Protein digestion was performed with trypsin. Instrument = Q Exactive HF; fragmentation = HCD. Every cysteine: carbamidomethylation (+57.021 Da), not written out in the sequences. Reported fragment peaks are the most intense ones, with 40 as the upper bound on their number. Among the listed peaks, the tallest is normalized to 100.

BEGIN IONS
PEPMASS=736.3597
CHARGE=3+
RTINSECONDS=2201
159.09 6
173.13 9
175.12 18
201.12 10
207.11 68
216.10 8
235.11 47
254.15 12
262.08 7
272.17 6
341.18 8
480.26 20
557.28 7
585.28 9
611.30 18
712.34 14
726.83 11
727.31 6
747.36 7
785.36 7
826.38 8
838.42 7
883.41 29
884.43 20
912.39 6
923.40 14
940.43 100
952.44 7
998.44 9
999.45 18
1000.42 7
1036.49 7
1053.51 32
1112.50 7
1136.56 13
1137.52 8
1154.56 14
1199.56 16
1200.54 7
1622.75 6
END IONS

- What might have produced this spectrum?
  SFVGGHPGVNTTLGGNTMGFTR
Posterior probability: 99%

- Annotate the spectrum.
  {"y9+": 940.43, "a2+": 207.11, "b2+": 235.11, "b11+": 1053.51, "y8+": 883.41, "y4+": 480.26, "y5+": 611.30, "y1+": 175.12, "y6+": 712.34, "b12+": 1154.56, "y9-NH3+": 923.40, "b12-H2O+": 1136.56, "int(PGV)": 254.15, "b6+": 585.28, "int(NT)": 216.10, "b12-NH3+": 1137.52, "b11-NH3+": 1036.49, "b9+": 838.42}

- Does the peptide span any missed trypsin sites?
  Missed sites: 0.

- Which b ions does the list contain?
  b2, b6, b9, b11 and b12.

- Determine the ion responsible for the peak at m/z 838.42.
  The peak at m/z 838.42 is the ion b9+, which here means the first 9 residues (SFVGGHPGV), charge 1+.

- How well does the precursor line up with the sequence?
  A theoretical m/z of 736.3603 puts the error at -0.8 ppm.